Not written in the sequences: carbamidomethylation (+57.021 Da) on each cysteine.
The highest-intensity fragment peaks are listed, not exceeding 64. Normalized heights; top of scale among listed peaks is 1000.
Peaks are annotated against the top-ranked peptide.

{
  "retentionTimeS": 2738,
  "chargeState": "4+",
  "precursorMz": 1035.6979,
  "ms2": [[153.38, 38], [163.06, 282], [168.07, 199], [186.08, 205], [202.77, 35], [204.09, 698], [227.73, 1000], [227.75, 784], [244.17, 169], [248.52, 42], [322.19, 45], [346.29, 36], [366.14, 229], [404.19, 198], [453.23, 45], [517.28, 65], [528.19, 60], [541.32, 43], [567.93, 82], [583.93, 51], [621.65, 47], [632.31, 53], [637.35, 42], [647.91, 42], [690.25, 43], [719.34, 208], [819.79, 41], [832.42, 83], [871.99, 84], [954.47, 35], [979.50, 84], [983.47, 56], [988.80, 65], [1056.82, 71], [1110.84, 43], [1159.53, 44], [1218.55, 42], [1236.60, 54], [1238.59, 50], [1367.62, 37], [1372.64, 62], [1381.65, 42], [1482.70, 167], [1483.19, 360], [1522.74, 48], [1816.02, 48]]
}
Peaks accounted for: nothing assigned
First choice: no peptide assigned

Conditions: Proteolysis was carried out with trypsin. The data were collected using HCD fragmentation.